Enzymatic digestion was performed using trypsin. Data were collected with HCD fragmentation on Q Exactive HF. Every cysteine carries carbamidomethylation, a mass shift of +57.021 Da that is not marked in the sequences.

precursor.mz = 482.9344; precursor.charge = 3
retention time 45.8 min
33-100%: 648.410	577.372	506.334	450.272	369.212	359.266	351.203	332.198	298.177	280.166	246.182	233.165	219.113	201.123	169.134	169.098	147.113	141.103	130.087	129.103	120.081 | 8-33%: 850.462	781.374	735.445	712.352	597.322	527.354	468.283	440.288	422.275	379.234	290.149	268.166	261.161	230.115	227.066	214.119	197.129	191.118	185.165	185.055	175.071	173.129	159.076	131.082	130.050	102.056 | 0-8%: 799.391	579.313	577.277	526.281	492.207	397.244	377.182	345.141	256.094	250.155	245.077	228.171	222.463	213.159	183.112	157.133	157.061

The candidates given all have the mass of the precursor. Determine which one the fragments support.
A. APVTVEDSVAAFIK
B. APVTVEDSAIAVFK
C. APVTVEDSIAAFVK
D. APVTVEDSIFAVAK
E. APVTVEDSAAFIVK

E fits best.

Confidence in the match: 98%
Fragment ions:
102.056,imm E
120.081,imm F
129.103,y1-H2O
130.087,y1-NH3
131.082,int SA-CO
141.103,a2
147.113,y1
159.076,int SA
169.098,b2
169.134,int PV-CO
173.129,int VT-CO
183.112,int VT-H2O
185.165,int IV-CO
191.118,int AF-CO
197.129,int PV
201.123,int VT
213.159,int IV
219.113,int AF
227.066,int ED-H2O
228.171,y2-H2O
230.115,int SAA
233.165,int FI-CO
245.077,int ED
246.182,y2
250.155,b3-H2O
261.161,int FI
268.166,b3
280.166,int PVT-H2O
290.149,int AAF
298.177,int PVT
332.198,int AFI
345.141,int DSAA
351.203,b4-H2O
359.266,y3
369.212,b4
377.182,int SAAF
397.244,int PVTV
440.288,a5
450.272,b5-H2O
468.283,b5
506.334,y4
577.372,y5
579.313,b6-H2O
597.322,b6
648.410,y6
712.352,b7
735.445,y7
781.374,b8-H2O
799.391,b8
850.462,y8